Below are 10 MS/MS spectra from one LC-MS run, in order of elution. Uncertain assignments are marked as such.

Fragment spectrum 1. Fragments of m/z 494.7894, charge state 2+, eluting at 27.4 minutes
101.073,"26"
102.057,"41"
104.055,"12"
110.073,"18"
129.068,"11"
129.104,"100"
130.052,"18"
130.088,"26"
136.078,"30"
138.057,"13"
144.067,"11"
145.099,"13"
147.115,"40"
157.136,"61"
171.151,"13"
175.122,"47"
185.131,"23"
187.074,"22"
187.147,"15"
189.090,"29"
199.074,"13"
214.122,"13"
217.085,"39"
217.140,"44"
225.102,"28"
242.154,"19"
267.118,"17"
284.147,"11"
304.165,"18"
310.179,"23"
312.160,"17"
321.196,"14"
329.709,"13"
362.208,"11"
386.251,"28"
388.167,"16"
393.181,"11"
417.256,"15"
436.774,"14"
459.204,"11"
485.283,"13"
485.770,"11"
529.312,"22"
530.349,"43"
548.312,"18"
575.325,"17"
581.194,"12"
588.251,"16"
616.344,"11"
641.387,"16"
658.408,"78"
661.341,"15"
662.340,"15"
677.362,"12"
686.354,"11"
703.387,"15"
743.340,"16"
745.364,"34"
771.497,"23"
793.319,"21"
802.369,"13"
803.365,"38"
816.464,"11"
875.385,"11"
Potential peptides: {"DTIQINKR as its M+1 isotope": "high, 99%"}
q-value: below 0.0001
Peak identities:
* 175.122 = y1
* 417.256 = y3
* 530.349 = y4
* 658.408 = y5
* 329.709 = y5(2+)
* 771.497 = y6
* 386.251 = y6(2+)
* 436.774 = y7(2+)
* 217.085 = b2
* 641.387 = y5-17
* 321.196 = y5-17(2+)
* 199.074 = b2-18
* 312.160 = b3-18
* 189.090 = a2
* 485.283 = p-18(2+)
* 485.770 = p-17(2+)
* 101.073 = imm(Q)

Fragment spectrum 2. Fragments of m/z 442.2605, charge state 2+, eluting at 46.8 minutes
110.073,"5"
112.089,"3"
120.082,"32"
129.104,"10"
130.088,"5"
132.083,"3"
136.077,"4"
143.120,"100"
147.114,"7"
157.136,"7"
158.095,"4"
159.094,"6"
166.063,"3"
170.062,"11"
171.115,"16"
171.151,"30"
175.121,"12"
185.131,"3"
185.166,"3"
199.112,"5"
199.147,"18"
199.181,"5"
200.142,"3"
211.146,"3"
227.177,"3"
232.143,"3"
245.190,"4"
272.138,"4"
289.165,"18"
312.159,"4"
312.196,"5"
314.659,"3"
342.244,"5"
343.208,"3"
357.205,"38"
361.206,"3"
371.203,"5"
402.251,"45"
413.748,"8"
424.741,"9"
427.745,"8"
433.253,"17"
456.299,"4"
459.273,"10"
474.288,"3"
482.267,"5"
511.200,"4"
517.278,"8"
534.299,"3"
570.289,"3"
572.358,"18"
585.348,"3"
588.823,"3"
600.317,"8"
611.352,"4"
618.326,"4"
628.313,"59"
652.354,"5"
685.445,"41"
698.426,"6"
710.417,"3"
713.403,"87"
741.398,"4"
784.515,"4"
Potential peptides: {"GILT(-h2o)DLGGR": "fairly high, 85%"}
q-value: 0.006
Peak identities:
* 175.121 = y1
* 232.143 = y2
* 289.165 = y3
* 402.251 = y4
* 517.278 = y5
* 600.317 = y6
* 713.403 = y7
* 357.205 = y7(2+)
* 413.748 = y8(2+)
* 171.115 = b2
* 482.267 = b5
* 158.095 = y1-17
* 272.138 = y3-17
* 143.120 = a2
* 433.253 = p-18(2+)
* 199.181 = IL-28 internal
* 227.177 = IL internal
* 312.159 = LT(-h2o)D internal
* 112.089 = imm(R-17)

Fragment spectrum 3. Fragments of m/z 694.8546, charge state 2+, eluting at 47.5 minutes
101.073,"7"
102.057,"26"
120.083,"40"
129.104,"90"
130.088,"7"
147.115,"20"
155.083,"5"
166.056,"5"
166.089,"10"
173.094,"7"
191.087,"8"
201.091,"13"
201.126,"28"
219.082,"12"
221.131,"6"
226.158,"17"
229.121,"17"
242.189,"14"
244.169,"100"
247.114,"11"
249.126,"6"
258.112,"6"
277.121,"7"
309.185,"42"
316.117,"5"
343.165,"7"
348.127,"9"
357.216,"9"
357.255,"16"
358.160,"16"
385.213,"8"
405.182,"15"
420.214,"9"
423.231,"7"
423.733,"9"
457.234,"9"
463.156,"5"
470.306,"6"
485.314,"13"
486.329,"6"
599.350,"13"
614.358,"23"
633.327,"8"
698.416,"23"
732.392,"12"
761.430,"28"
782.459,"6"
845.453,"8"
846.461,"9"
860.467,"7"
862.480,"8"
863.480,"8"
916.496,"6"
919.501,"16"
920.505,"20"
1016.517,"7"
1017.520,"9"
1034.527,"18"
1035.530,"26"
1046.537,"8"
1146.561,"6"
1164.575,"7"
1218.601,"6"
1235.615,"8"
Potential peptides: {"EVNWQVNVN(deam)GTK": "medium, 80%"}
Peak identities:
* 147.115 = y1
* 420.214 = y4
* 633.327 = y6
* 732.392 = y7
* 1046.537 = y9
* 229.121 = b2
* 343.165 = b3
* 129.104 = y1-18
* 130.088 = y1-17
* 102.057 = a1
* 201.126 = a2
* 101.073 = imm(Q)

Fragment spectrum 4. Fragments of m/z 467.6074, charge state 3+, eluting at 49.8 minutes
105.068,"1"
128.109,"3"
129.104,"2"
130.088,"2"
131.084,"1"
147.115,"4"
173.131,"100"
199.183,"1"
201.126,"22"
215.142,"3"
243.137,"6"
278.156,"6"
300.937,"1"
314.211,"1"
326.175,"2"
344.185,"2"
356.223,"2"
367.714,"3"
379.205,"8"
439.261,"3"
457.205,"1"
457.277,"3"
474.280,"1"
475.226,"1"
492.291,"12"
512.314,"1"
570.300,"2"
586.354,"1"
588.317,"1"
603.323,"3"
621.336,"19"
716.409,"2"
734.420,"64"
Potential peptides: {"ASAGWVRPMAILK as its M+1 isotope": "low, 45%", "TIEINIIEKNGR as its M+1 isotope": "very low, 20%"}
Different peptides fit this precursor.
Peak identities (best match):
* 147.115 = y1
* 129.104 = y1-18
* 130.088 = y1-17
* 131.084 = a2

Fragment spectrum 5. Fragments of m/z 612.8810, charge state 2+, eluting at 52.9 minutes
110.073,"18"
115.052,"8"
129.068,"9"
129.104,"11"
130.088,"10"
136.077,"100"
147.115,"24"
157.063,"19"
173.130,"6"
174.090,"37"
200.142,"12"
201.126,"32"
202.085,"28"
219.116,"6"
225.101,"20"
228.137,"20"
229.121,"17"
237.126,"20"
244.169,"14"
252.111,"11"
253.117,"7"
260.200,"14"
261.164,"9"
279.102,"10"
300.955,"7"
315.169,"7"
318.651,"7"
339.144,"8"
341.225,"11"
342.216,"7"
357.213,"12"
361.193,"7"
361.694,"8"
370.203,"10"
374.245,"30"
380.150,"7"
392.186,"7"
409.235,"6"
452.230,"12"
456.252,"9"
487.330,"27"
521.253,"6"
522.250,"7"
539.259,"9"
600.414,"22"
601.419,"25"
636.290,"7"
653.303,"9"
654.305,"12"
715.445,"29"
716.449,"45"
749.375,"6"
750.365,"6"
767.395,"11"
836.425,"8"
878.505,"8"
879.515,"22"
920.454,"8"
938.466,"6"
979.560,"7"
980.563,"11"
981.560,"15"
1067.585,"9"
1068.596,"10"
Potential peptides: not identified

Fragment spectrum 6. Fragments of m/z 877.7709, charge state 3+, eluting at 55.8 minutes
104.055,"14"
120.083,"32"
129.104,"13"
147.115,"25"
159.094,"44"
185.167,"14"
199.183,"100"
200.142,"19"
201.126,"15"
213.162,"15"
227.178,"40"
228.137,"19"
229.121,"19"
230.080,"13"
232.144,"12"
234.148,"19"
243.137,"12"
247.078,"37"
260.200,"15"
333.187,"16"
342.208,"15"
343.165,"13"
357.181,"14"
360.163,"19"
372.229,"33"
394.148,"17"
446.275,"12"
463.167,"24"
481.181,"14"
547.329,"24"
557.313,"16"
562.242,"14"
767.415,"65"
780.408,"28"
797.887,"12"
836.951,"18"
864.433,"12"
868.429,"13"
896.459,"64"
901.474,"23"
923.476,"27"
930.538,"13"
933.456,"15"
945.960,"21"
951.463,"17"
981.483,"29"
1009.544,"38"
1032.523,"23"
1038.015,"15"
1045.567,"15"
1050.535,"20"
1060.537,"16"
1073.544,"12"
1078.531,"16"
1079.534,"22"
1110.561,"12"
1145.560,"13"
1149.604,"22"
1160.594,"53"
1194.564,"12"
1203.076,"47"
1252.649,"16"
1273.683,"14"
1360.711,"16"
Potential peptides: {"IIDSQLS(fo)EHQAEGWLEGYTLTGR": "medium, 80%"}
Peak identities:
* 232.144 = y2
* 446.275 = y4
* 547.329 = y5
* 767.415 = y7
* 896.459 = y8
* 1009.544 = y9
* 1252.649 = y11
* 1038.015 = y18(2+)
* 1145.560 = y20(2+)
* 1203.076 = y21(2+)
* 227.178 = b2
* 342.208 = b3
* 868.429 = b15(2+)
* 1194.564 = y21-17(2+)
* 199.183 = a2
* 357.181 = QLS(fo) internal
* 159.094 = imm(W)

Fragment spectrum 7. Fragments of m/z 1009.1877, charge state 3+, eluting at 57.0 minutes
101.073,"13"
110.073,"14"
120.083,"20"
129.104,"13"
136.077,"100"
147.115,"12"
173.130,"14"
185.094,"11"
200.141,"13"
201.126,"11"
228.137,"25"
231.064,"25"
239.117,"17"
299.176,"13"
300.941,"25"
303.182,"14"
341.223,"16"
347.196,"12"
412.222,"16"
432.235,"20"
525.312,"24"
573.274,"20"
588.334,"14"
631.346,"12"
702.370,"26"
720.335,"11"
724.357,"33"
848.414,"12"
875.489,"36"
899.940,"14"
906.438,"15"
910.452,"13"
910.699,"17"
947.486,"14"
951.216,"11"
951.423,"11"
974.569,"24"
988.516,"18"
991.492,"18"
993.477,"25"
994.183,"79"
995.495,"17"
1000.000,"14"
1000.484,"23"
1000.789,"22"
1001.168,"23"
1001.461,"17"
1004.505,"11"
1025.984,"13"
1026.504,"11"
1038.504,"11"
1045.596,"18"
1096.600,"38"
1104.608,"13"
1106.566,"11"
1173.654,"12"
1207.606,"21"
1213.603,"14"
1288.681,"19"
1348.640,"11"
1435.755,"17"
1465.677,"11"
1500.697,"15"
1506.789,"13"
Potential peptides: not identified

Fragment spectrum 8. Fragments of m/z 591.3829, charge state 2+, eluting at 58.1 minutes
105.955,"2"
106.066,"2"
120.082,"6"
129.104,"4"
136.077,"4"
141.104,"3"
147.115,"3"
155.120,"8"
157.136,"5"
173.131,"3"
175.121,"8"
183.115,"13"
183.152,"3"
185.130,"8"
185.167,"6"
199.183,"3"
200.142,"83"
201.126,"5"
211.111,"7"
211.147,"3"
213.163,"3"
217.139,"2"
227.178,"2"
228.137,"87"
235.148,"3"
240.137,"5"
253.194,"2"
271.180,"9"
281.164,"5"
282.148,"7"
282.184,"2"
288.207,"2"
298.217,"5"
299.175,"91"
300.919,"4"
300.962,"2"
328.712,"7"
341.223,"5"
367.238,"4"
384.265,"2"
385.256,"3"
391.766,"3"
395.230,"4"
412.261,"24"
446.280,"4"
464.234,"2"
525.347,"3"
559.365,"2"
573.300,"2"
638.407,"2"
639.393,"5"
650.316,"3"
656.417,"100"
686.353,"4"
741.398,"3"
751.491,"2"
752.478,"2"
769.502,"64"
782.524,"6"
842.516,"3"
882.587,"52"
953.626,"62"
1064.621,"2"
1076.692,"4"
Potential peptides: {"NLAILPIGTIR as its M+1 isotope": "high, 99%"}
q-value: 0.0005
Species: Leuconostoc gelidum
Peak identities:
* 175.121 = y1
* 288.207 = y2
* 446.280 = y4
* 559.365 = y5
* 656.417 = y6
* 328.712 = y6(2+)
* 769.502 = y7
* 385.256 = y7(2+)
* 882.587 = y8
* 953.626 = y9
* 228.137 = b2
* 299.175 = b3
* 412.261 = b4
* 525.347 = b5
* 638.407 = y6-18
* 639.393 = y6-17
* 751.491 = y7-18
* 752.478 = y7-17
* 211.111 = b2-17
* 281.164 = b3-18
* 282.148 = b3-17
* 395.230 = b4-17
* 200.142 = a2
* 271.180 = a3
* 384.265 = a4
* 157.136 = LA-28 internal
* 183.152 = LP-28 internal
* 185.130 = LA internal
* 199.183 = IL-28 internal
* 211.147 = LP internal
* 227.178 = IL internal
* 298.217 = LAI internal

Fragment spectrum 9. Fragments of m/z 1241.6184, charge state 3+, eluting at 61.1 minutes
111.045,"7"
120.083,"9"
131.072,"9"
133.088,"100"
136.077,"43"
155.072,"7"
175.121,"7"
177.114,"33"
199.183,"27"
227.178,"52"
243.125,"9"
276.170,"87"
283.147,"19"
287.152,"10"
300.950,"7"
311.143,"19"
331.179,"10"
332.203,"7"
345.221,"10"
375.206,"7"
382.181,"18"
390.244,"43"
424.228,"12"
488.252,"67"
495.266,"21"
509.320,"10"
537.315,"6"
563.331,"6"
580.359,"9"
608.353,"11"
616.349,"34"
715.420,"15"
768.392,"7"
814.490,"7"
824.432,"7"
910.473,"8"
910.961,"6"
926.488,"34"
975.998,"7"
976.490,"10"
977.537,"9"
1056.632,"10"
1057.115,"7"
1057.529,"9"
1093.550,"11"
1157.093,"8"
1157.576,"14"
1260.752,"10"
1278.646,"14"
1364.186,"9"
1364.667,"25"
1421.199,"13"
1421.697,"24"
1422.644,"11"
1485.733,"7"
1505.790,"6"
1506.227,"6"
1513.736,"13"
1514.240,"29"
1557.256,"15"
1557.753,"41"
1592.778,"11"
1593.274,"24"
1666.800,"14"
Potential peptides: {"LLYFASGQNGDEIQAYMTALQEN(deam)GEYVVKPDTR as its M+1 isotope": "low, 55%", "LLYFASGQNGDEIQ(deam)AYMTALQENGEYVVKPDTR as its M+1 isotope": "very low, 15%", "LLYFASGQNGDEIQAYMTALQENGEYVVKPDTR as its M+2 isotope": "very low, 5%", "LLYFASGQN(deam)GDEIQAYMTALQENGEYVVKPDTR as its M+1 isotope": "very low, 5%"}
A deamidated peptide is hard to tell from a heavier isotope of the unmodified one.
Species: Leuconostoc gelidum
Peak identities (best match):
* 175.121 = y1
* 276.170 = y2
* 488.252 = y4
* 616.349 = y5
* 715.420 = y6
* 814.490 = y7
* 1278.646 = y11
* 910.961 = y16(2+)
* 976.490 = y17(2+)
* 1093.550 = y19(2+)
* 1157.576 = y20(2+)
* 1364.667 = y24(2+)
* 1421.697 = y25(2+)
* 1514.240 = y27(2+)
* 1557.753 = y28(2+)
* 1593.274 = y29(2+)
* 1666.800 = y30(2+)
* 227.178 = b2
* 390.244 = b3
* 537.315 = b4
* 608.353 = b5
* 199.183 = a2
* 509.320 = a4
* 580.359 = a5
* 283.147 = YF-28 internal
* 311.143 = YF internal
* 382.181 = YFA internal
* 424.228 = LYF internal
* 495.266 = LYFA internal
* 120.083 = imm(F)
* 136.077 = imm(Y)

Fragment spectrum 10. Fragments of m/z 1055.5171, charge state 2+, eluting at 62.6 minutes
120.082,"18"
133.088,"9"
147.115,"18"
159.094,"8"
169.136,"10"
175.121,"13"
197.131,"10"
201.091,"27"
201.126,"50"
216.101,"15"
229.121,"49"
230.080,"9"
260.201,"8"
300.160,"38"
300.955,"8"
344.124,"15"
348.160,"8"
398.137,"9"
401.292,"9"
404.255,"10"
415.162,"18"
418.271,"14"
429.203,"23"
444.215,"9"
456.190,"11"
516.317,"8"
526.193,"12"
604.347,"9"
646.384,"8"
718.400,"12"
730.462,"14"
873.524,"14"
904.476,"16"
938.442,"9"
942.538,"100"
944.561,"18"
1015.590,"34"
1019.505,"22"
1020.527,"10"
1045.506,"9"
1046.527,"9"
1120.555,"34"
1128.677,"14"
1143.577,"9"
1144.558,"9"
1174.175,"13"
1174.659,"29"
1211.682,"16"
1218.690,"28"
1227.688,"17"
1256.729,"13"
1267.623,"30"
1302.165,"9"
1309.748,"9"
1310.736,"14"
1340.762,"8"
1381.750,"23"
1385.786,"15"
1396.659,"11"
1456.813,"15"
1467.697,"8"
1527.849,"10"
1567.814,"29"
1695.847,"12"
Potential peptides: {"NN(deam)NAQGEYYLPDTLDILR": "medium, 75%", "N(deam)NNAQGEYYLPDTLDILR": "very low, 20%"}
The fragments leave the site open.
Peak identities (best match):
* 175.121 = y1
* 401.292 = y3
* 516.317 = y4
* 730.462 = y6
* 942.538 = y8
* 1218.690 = y10
* 1381.750 = y11
* 1567.814 = y13
* 230.080 = b2
* 344.124 = b3
* 415.162 = b4
* 398.137 = b4-17
* 526.193 = b5-17
* 1046.527 = p-18(2+)

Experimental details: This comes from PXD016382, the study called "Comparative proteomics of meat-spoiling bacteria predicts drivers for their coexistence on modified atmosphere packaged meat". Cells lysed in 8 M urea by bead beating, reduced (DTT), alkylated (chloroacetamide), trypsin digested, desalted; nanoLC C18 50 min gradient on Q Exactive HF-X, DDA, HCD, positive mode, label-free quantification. Sample details: material: bacterial cells; medium: meat simulation medium; time: exponential growth phase. enzyme=trypsin. MS/MS on Q Exactive HF-X, fragmentation by HCD.